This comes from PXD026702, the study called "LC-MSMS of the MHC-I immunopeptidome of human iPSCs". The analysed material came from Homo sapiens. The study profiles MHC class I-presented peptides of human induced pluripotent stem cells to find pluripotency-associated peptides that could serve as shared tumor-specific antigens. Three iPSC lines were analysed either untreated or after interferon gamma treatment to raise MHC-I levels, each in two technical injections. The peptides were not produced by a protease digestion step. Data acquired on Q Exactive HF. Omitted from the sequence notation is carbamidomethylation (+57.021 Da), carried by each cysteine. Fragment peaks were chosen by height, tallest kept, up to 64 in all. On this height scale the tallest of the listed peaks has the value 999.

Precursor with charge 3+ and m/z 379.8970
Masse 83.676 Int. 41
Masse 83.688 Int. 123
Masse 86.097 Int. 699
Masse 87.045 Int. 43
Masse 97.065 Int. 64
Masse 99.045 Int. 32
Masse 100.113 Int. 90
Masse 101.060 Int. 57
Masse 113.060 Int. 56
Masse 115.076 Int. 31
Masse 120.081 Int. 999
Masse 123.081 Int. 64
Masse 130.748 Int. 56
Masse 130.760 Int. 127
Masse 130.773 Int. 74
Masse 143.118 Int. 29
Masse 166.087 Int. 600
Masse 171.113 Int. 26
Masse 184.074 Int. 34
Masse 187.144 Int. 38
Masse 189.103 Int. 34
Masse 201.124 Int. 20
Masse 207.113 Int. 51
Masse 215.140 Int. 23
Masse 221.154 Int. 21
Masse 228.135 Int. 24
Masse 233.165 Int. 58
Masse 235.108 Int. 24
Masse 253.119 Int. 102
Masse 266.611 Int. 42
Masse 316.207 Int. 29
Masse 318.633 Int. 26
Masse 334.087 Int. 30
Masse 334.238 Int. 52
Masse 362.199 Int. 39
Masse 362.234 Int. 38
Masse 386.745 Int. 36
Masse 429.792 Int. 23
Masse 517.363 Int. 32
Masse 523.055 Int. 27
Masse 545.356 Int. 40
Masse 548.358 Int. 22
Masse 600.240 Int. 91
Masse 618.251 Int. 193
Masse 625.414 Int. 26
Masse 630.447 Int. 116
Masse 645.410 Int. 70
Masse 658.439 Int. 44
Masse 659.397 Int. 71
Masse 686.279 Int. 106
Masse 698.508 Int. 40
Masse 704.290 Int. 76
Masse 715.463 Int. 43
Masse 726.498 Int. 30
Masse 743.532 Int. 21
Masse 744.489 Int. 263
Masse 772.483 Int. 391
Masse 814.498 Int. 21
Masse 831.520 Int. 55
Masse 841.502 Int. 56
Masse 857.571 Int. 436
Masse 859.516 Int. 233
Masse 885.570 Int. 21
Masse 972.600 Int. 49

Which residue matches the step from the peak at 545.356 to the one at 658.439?
A residue mass of 113.084, that of leucine or isoleucine (L/I), matches the observed gap of 113.083.

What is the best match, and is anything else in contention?
RKLFIGGLSF
Assignment confidence: firm
Competing matches: n/a

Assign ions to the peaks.
166.087 y1, 253.119 y2, 545.356 b4, 658.439 b5, 715.463 b6, 772.483 b7, 386.745 b7++, 885.570 b8, 972.600 b9, 235.108 y2-H2O, 517.363 a4, 630.447 a5, 744.489 a7, 857.571 a8, 143.118 int IG-CO, 171.113 int IG, 201.124 int LS, 228.135 int IGG, 86.097 imm(L/I), 120.081 imm(F)

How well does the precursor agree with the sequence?
theoretical_mz=379.8975; error=-1.3 ppm.